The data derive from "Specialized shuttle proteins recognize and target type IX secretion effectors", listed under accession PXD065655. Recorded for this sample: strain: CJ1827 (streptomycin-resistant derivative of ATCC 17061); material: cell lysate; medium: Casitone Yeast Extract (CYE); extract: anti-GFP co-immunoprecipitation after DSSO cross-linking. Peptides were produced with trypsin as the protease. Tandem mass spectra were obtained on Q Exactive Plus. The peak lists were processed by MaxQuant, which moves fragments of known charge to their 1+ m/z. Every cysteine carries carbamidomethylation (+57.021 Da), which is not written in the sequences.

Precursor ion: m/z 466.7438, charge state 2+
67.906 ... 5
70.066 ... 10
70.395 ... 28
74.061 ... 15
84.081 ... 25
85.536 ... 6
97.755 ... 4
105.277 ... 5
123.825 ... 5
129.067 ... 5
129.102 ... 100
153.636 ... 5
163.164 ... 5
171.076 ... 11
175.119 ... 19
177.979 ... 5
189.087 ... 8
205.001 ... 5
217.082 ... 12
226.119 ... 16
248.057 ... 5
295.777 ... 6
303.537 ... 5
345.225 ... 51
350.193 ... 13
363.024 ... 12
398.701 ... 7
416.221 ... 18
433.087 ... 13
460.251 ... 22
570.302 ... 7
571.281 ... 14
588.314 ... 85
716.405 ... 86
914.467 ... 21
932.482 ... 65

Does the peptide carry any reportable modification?
No modifications to list.

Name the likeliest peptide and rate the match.
TDKQDGIR (99%)

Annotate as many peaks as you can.
m/z 74.061: a1
m/z 84.081: immonium K-17
m/z 175.119: y1
m/z 189.087: a2
m/z 217.082: b2
m/z 345.225: y3
m/z 350.193: y6-17(2+)
m/z 416.221: y7(2+)
m/z 460.251: y4
m/z 570.302: y5-18
m/z 571.281: y5-17
m/z 588.314: y5
m/z 716.405: y6
m/z 932.482: precursor

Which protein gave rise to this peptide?
Periplasmic chaperone PpiD (SAMN05444388_101527, A0A1M6QR55), residues 446 to 453 (other genes whose proteins hold it: 1).

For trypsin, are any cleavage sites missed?
It contains 1, located after K3.

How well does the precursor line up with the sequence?
The mass error is +0.8 ppm, as the calculated m/z is 466.7434.

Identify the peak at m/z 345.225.
The ion y3 accounts for m/z 345.225: the last 3 residues (GIR), charge 1+.